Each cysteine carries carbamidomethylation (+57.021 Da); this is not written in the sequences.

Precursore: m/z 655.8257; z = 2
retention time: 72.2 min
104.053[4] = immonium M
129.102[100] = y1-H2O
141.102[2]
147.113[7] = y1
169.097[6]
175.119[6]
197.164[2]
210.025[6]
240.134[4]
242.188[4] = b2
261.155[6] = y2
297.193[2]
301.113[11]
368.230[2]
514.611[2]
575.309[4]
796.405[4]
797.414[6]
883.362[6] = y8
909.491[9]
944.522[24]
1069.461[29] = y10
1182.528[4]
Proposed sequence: KISVDSASMMNK
How sure: 0.90
Calculated mass: 1309.6370 Da; Error: -0.1 ppm; Explained intensity: 63%; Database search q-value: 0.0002; Protein match: 1-deoxy-D-xylulose 5-phosphate reductoisomerase (dxr, Q88MH4); Observed mass: 1309.637 Da

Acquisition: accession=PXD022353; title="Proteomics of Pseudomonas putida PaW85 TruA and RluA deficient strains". The origin of the sample is Pseudomonas putida KT2440. Experimental condition: strain: PaW85 (KT2440 isogenic); material: whole cells; genotype: rluA deletion; medium: M9 glucose + casamino acids; time: mid-log phase. Protein digestion was performed with trypsin. Source instrument: LTQ Orbitrap XL.